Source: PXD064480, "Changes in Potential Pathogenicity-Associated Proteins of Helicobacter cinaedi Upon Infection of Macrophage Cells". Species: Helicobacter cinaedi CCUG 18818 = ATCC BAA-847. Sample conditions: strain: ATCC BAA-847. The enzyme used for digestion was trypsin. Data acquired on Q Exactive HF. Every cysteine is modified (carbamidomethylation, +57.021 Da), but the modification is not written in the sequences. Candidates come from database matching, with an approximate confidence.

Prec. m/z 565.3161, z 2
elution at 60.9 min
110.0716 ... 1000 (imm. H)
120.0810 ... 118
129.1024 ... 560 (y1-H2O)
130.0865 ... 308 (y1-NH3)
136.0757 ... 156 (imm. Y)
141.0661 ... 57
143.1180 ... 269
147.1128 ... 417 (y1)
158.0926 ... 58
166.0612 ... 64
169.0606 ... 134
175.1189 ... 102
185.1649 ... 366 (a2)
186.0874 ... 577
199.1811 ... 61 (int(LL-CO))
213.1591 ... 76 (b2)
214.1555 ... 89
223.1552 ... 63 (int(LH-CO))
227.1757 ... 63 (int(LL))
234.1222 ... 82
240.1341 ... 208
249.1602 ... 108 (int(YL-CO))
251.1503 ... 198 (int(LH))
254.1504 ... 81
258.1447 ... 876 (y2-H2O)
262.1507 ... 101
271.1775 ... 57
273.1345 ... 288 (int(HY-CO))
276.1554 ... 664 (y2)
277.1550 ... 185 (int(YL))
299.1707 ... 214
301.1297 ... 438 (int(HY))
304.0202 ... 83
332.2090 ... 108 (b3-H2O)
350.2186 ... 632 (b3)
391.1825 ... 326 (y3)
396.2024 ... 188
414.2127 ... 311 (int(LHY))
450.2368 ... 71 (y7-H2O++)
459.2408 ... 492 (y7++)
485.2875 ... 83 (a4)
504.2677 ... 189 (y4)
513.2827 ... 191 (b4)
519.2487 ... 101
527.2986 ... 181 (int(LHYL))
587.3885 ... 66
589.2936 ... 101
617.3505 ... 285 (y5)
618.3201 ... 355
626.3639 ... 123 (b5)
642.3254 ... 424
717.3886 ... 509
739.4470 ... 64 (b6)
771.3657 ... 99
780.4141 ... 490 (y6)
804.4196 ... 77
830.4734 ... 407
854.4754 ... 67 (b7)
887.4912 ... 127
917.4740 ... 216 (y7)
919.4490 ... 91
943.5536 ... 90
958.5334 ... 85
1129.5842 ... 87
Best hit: VLHYLLN[+0.9840]EK
Estimated probability: 99%
PTMs: deamidation on N7
Chemical formula: C53H84N12O15
Theoretical neutral mass: 1128.6179 Da
Matched intensity: 65%
Backbone bonds with an ion: 7 of 8
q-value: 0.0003
Source protein: Trigger factor (tig, A0AAI8ML35)
Residues: 419-427
Precursor neutral mass: 1128.618 Da